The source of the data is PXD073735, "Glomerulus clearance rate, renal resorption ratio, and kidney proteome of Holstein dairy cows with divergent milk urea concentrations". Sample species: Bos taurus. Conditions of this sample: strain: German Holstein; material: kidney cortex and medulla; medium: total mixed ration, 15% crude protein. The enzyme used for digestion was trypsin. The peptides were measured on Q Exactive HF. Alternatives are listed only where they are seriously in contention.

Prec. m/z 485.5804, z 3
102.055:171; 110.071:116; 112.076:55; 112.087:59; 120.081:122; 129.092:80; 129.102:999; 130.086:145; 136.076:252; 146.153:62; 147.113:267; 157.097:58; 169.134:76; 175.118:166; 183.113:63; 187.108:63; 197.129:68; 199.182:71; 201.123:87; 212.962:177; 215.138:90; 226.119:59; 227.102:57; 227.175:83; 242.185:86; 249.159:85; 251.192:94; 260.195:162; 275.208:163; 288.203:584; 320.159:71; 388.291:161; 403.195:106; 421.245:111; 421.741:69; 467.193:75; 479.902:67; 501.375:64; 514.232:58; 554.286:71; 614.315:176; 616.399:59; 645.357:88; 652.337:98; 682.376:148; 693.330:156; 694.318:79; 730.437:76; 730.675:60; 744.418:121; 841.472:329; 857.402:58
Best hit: [Formyl]-KYM[Oxidation]EENDLLKK (prob. 85%)
Calculated monoisotopic mass: 1453.7123 Da
Explained intensity: 52%
Bond coverage: 9 of 10
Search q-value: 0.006
Neutral mass: 1453.719 Da
Residues the ladder does not order: none
Annotation: a1 129.102, y7-H2O 841.472, y1 147.113, imm. Y 136.076, imm. E 102.055, y2 275.208, y3 388.291, y1-NH3 130.086, y7-H2O++ 421.245, b3-CH4SO 403.195, y4++ 251.192, int(LK) 242.185, int(LL) 227.175, y6 730.437, b3 467.193, b2 320.159, int(LL-CO) 199.182, y7-NH3++ 421.741, prec-NH3+++ 479.902, y4 501.375, y5 616.399, b1 157.097